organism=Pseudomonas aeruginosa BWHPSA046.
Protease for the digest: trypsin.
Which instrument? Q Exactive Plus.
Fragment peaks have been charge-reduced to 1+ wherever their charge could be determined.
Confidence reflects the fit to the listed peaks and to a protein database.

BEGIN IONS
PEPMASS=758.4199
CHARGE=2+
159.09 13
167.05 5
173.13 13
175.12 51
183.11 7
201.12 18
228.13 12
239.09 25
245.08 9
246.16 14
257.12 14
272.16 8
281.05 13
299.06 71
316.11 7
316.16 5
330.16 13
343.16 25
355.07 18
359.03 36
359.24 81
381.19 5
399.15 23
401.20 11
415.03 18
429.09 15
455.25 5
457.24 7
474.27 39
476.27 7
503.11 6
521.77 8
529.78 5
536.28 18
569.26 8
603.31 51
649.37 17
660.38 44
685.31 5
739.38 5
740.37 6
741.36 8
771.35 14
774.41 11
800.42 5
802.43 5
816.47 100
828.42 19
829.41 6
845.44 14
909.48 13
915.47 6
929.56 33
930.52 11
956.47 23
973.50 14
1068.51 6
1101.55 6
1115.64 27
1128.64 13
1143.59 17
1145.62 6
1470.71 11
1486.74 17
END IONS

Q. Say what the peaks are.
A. 175.12 y1 +R, 660.38 y5, 816.47 y7 +GV, 929.56 y8 +L, 1115.64 y9 +W, 201.12 b2 +SL, 330.16 b3 +E, 401.20 b4 +A, 183.11 b2-H2O, 739.38 b7-H2O, 173.13 a2, 159.09 Imm-W

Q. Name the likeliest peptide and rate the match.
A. SLEAWLGVPLFQR (confidence 99%)

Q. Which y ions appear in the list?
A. y1, y5, y7, y8 and y9.

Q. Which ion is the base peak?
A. Ion: y7. m/z: 816.47. Corresponds to the last 7 residues (GVPLFQR), charge 1+.

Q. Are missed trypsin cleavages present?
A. No.

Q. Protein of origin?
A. LysR family transcriptional regulator (GUL26_32100, A0A3E1MMR1), residues 46 to 58 (shared; other genes: 8).